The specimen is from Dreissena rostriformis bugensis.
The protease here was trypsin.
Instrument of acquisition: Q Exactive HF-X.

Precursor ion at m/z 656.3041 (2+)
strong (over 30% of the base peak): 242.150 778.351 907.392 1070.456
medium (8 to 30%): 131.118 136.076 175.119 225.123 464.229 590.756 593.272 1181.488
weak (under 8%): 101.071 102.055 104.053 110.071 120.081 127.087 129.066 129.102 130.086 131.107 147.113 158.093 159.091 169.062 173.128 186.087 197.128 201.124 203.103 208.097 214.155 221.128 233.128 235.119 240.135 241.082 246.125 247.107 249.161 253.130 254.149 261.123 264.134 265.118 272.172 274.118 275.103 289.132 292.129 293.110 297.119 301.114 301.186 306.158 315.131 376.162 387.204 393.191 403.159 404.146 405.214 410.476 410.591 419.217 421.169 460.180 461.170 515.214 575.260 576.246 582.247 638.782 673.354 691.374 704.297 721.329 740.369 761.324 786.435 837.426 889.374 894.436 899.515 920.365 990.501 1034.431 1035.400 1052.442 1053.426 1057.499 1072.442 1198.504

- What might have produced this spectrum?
  - IQYEGQEASMR (0.99)

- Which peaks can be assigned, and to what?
  1070.456  y9
778.351  y7
242.150  b2
907.392  y8
225.123  b2-NH3
464.229  y4
136.076  immonium Y
590.756  y10-H2O(2+)
593.272  y5
1181.488  y10-NH3
175.119  y1
393.191  y3
292.129  internal QY
264.134  internal QY-CO
761.324  y7-NH3
721.329  y6
1053.426  y9-NH3
214.155  a2
405.214  b3
101.071  immonium Q
1052.442  y9-H2O
102.055  immonium E
306.158  y2
297.119  internal EGQ-H2O
575.260  y5-H2O
315.131  internal EGQ
421.169  internal QYE
376.162  y3-NH3
704.297  y6-NH3
186.087  internal GQ
158.093  y1-NH3
104.053  immonium M
403.159  internal QYE-H2O
387.204  b3-H2O
576.246  y5-NH3
289.132  y2-NH3

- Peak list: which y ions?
  y1, y2, y3, y4, y5, y6, y7, y8 and y9.